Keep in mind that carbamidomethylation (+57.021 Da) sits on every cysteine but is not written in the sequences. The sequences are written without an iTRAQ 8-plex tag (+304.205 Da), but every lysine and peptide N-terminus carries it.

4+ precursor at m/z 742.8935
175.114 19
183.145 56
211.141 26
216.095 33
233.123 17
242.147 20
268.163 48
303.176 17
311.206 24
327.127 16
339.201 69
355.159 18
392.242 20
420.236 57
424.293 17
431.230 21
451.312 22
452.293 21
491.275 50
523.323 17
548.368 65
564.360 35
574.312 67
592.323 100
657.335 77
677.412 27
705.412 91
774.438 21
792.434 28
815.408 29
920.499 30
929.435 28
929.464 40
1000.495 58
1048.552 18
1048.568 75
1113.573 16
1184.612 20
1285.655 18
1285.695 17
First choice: DATISQQIPIGALATALANASPEQQR
Probability correct: 99%
Calculated monoisotopic mass: 2967.5932 Da | Cleavages seen: 16 of 25 | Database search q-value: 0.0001 | Protein's organism: Arachis hypogaea
Labelled peaks:
int. PIG	268.163
y2	303.176
int. QIP	339.201
int. PEQ	355.159
a1	392.242
b1	420.236
y3	431.230
b2	491.275
int. PIGALA	523.323
b3-H2O	574.312
b3	592.323
y5	657.335
a4	677.412
b4	705.412
b5-H2O	774.438
b5	792.434
y7	815.408
b6	920.499
y8	929.435
y9	1000.495
b7	1048.552
y10	1113.573
y11	1184.612
y12	1285.655

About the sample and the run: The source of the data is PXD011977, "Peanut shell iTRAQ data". This sample is of Arachis hypogaea origin. Experimental condition: run type: fraction series; material: shell; extract: high-pH reversed-phase peptide fraction; itraq channels: mixed treatment conditions. Proteolytic enzyme: trypsin. Instrument of acquisition: TripleTOF 5600.